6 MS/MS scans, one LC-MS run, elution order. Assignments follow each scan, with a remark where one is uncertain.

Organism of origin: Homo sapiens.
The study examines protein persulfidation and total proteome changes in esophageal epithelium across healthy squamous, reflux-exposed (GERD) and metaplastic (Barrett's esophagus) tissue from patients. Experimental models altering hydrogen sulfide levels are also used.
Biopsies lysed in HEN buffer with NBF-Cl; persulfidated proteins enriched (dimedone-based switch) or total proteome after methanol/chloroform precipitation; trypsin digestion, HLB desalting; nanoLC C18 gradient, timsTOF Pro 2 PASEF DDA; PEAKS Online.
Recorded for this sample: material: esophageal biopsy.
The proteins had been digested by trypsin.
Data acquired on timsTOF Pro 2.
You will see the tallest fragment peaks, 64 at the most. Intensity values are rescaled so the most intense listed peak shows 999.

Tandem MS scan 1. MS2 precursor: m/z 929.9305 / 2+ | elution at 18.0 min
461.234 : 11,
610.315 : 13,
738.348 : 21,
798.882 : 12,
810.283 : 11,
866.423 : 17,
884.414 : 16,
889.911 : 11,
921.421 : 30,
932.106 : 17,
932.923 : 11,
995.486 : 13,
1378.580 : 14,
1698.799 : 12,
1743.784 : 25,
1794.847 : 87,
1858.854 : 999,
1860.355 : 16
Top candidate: [-17.0265]-QKLQEQQQQM[+15.9949]EAQDK (prob. 0.90)
Explained peaks:
461.234 : 11 (y4),
610.315 : 13 (b5),
738.348 : 21 (n/a),
798.882 : 12 (n/a),
810.283 : 11 (n/a),
866.423 : 17 (b7),
884.414 : 16 (n/a),
889.911 : 11 (n/a),
921.421 : 30 (precursor-NH3++),
932.106 : 17 (n/a),
932.923 : 11 (n/a),
995.486 : 13 (n/a),
1378.580 : 14 (y11),
1698.799 : 12 (n/a),
1743.784 : 25 (n/a),
1794.847 : 87 (n/a),
1858.854 : 999 (precursor),
1860.355 : 16 (n/a)

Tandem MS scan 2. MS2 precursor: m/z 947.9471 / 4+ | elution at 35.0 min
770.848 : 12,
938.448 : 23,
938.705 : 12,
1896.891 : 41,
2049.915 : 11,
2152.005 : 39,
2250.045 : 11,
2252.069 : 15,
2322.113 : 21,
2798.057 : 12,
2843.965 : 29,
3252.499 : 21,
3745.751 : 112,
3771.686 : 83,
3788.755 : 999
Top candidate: GTEIHGQGRSQTSQAVTGGHTQIQAGSHTETVEQDR (prob. 0.60); alternatively another sequence or form (prob. 0.40)
Explained peaks:
770.848 : 12 (n/a),
938.448 : 23 (n/a),
938.705 : 12 (n/a),
1896.891 : 41 (n/a),
2049.915 : 11 (n/a),
2152.005 : 39 (y20),
2250.045 : 11 (n/a),
2252.069 : 15 (n/a),
2322.113 : 21 (y22),
2798.057 : 12 (n/a),
2843.965 : 29 (n/a),
3252.499 : 21 (n/a),
3745.751 : 112 (n/a),
3771.686 : 83 (n/a),
3788.755 : 999 (n/a)

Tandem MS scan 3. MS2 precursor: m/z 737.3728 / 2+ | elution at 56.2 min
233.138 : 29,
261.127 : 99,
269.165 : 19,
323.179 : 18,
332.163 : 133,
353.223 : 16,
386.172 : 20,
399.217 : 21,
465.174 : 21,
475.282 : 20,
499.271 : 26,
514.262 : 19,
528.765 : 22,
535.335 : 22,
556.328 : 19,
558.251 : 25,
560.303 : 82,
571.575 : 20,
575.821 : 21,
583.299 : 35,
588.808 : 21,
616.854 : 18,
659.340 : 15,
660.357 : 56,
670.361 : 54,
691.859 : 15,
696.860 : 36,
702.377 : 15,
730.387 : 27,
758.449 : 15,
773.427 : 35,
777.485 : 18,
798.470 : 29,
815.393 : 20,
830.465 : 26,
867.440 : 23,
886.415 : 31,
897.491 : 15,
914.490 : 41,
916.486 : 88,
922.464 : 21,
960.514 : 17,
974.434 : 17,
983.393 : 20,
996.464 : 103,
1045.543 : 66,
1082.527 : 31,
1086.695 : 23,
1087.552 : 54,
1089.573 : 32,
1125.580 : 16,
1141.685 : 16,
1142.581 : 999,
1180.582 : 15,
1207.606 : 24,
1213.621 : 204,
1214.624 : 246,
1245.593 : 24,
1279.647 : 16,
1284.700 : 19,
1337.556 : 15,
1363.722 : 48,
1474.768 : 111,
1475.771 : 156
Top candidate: M[+15.9949]IAPEGSLVFHEK (prob. 0.90)
Explained peaks:
233.138 : 29 (n/a),
261.127 : 99 (b2),
269.165 : 19 (n/a),
323.179 : 18 (n/a),
332.163 : 133 (b3),
353.223 : 16 (n/a),
386.172 : 20 (n/a),
399.217 : 21 (n/a),
465.174 : 21 (n/a),
475.282 : 20 (n/a),
499.271 : 26 (n/a),
514.262 : 19 (y9-H2O++),
528.765 : 22 (n/a),
535.335 : 22 (n/a),
556.328 : 19 (n/a),
558.251 : 25 (b5),
560.303 : 82 (n/a),
571.575 : 20 (n/a),
575.821 : 21 (n/a),
583.299 : 35 (n/a),
588.808 : 21 (n/a),
616.854 : 18 (n/a),
659.340 : 15 (y5),
660.357 : 56 (n/a),
670.361 : 54 (n/a),
691.859 : 15 (n/a),
696.860 : 36 (n/a),
702.377 : 15 (n/a),
730.387 : 27 (n/a),
758.449 : 15 (n/a),
773.427 : 35 (n/a),
777.485 : 18 (n/a),
798.470 : 29 (n/a),
815.393 : 20 (b8),
830.465 : 26 (n/a),
867.440 : 23 (n/a),
886.415 : 31 (n/a),
897.491 : 15 (n/a),
914.490 : 41 (n/a),
916.486 : 88 (y8),
922.464 : 21 (n/a),
960.514 : 17 (n/a),
974.434 : 17 (n/a),
983.393 : 20 (n/a),
996.464 : 103 (n/a),
1045.543 : 66 (y9),
1082.527 : 31 (n/a),
1086.695 : 23 (n/a),
1087.552 : 54 (n/a),
1089.573 : 32 (n/a),
1125.580 : 16 (n/a),
1141.685 : 16 (n/a),
1142.581 : 999 (y10),
1180.582 : 15 (b11-H2O),
1207.606 : 24 (n/a),
1213.621 : 204 (y11),
1214.624 : 246 (y11 isotope),
1245.593 : 24 (n/a),
1279.647 : 16 (n/a),
1284.700 : 19 (n/a),
1337.556 : 15 (n/a),
1363.722 : 48 (n/a),
1474.768 : 111 (n/a),
1475.771 : 156 (n/a)

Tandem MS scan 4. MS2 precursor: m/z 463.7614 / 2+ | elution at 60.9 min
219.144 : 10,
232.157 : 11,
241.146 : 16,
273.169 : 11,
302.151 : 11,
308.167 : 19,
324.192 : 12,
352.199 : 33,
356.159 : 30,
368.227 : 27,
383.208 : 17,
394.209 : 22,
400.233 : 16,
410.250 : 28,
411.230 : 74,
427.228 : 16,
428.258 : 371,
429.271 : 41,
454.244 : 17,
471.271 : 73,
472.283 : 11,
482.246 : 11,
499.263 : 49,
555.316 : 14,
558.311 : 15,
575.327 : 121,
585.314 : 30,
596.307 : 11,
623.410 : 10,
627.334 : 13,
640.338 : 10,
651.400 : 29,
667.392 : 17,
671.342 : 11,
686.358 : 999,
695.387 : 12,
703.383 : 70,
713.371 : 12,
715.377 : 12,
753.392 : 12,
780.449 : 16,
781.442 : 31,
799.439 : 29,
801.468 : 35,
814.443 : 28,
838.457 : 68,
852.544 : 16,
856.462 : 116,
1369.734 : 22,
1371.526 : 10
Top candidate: ARGVDPVGR (prob. 0.90)
Explained peaks:
219.144 : 10 (n/a),
232.157 : 11 (n/a),
241.146 : 16 (n/a),
273.169 : 11 (n/a),
302.151 : 11 (n/a),
308.167 : 19 (n/a),
324.192 : 12 (n/a),
352.199 : 33 (n/a),
356.159 : 30 (n/a),
368.227 : 27 (n/a),
383.208 : 17 (n/a),
394.209 : 22 (n/a),
400.233 : 16 (n/a),
410.250 : 28 (y4-H2O),
411.230 : 74 (y4-NH3),
427.228 : 16 (n/a),
428.258 : 371 (y4),
429.271 : 41 (n/a),
454.244 : 17 (n/a),
471.271 : 73 (a5),
472.283 : 11 (n/a),
482.246 : 11 (n/a),
499.263 : 49 (b5),
555.316 : 14 (n/a),
558.311 : 15 (n/a),
575.327 : 121 (n/a),
585.314 : 30 (n/a),
596.307 : 11 (b6),
623.410 : 10 (n/a),
627.334 : 13 (n/a),
640.338 : 10 (n/a),
651.400 : 29 (n/a),
667.392 : 17 (a7),
671.342 : 11 (n/a),
686.358 : 999 (n/a),
695.387 : 12 (b7),
703.383 : 70 (n/a),
713.371 : 12 (n/a),
715.377 : 12 (n/a),
753.392 : 12 (n/a),
780.449 : 16 (n/a),
781.442 : 31 (n/a),
799.439 : 29 (n/a),
801.468 : 35 (n/a),
814.443 : 28 (n/a),
838.457 : 68 (y8-NH3),
852.544 : 16 (n/a),
856.462 : 116 (n/a),
1369.734 : 22 (n/a),
1371.526 : 10 (n/a)

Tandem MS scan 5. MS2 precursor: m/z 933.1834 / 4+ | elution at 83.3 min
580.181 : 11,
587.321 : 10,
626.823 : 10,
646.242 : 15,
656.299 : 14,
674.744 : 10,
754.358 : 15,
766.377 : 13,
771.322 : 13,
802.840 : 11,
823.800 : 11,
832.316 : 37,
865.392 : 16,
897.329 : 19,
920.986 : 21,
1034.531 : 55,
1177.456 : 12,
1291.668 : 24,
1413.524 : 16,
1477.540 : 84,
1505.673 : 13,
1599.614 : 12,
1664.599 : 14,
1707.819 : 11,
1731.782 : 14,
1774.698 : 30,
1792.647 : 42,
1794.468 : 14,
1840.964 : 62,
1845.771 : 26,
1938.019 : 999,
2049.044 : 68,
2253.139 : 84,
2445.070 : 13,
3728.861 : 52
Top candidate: KPEDWDEEM[+15.9949]DGEWEPPVIQNPEYKGEWKPR (prob. 0.90)
Explained peaks:
580.181 : 11 (n/a),
587.321 : 10 (n/a),
626.823 : 10 (n/a),
646.242 : 15 (b10++),
656.299 : 14 (b5),
674.744 : 10 (b11++),
754.358 : 15 (n/a),
766.377 : 13 (y12++),
771.322 : 13 (b6),
802.840 : 11 (n/a),
823.800 : 11 (b13-NH3++),
832.316 : 37 (b13++),
865.392 : 16 (n/a),
897.329 : 19 (n/a),
920.986 : 21 (y15++),
1034.531 : 55 (n/a),
1177.456 : 12 (n/a),
1291.668 : 24 (n/a),
1413.524 : 16 (n/a),
1477.540 : 84 (b12),
1505.673 : 13 (n/a),
1599.614 : 12 (b13-CH4SO),
1664.599 : 14 (n/a),
1707.819 : 11 (n/a),
1731.782 : 14 (n/a),
1774.698 : 30 (n/a),
1792.647 : 42 (b14),
1794.468 : 14 (n/a),
1840.964 : 62 (y15),
1845.771 : 26 (n/a),
1938.019 : 999 (y16),
2049.044 : 68 (y17-H2O),
2253.139 : 84 (y18),
2445.070 : 13 (n/a),
3728.861 : 52 (n/a)

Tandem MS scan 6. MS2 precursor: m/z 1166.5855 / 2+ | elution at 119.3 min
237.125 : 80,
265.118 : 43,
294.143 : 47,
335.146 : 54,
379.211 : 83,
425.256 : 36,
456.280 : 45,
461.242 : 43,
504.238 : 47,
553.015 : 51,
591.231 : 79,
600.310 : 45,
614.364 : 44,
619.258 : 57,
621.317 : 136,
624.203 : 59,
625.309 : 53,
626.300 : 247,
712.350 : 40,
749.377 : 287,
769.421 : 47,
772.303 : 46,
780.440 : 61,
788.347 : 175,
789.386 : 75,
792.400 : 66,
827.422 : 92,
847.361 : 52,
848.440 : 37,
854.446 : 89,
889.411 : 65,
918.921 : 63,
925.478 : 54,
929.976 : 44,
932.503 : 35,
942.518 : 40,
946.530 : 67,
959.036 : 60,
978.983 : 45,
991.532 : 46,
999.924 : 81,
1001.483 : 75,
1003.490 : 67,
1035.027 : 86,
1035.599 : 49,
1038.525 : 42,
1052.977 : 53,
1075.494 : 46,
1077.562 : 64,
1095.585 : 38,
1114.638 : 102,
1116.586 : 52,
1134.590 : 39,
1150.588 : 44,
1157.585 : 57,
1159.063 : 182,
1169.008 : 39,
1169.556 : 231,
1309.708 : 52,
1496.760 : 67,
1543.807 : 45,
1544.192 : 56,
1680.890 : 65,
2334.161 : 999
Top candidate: TYLVSGQPLEEIITYYPAM[+15.9949]K (prob. 0.90)
Explained peaks:
237.125 : 80 (a2),
265.118 : 43 (b2),
294.143 : 47 (y2),
335.146 : 54 (n/a),
379.211 : 83 (n/a),
425.256 : 36 (n/a),
456.280 : 45 (n/a),
461.242 : 43 (n/a),
504.238 : 47 (n/a),
553.015 : 51 (n/a),
591.231 : 79 (n/a),
600.310 : 45 (n/a),
614.364 : 44 (n/a),
619.258 : 57 (n/a),
621.317 : 136 (b6),
624.203 : 59 (n/a),
625.309 : 53 (y5),
626.300 : 247 (n/a),
712.350 : 40 (n/a),
749.377 : 287 (b7),
769.421 : 47 (n/a),
772.303 : 46 (n/a),
780.440 : 61 (n/a),
788.347 : 175 (y6),
789.386 : 75 (n/a),
792.400 : 66 (y13++),
827.422 : 92 (n/a),
847.361 : 52 (n/a),
848.440 : 37 (n/a),
854.446 : 89 (n/a),
889.411 : 65 (y7),
918.921 : 63 (n/a),
925.478 : 54 (n/a),
929.976 : 44 (n/a),
932.503 : 35 (n/a),
942.518 : 40 (n/a),
946.530 : 67 (n/a),
959.036 : 60 (n/a),
978.983 : 45 (n/a),
991.532 : 46 (n/a),
999.924 : 81 (n/a),
1001.483 : 75 (n/a),
1003.490 : 67 (n/a),
1035.027 : 86 (n/a),
1035.599 : 49 (n/a),
1038.525 : 42 (n/a),
1052.977 : 53 (n/a),
1075.494 : 46 (n/a),
1077.562 : 64 (n/a),
1095.585 : 38 (n/a),
1114.638 : 102 (n/a),
1116.586 : 52 (n/a),
1134.590 : 39 (precursor-CH4SO++),
1150.588 : 44 (n/a),
1157.585 : 57 (precursor-H2O++),
1159.063 : 182 (n/a),
1169.008 : 39 (n/a),
1169.556 : 231 (n/a),
1309.708 : 52 (n/a),
1496.760 : 67 (n/a),
1543.807 : 45 (n/a),
1544.192 : 56 (n/a),
1680.890 : 65 (n/a),
2334.161 : 999 (n/a)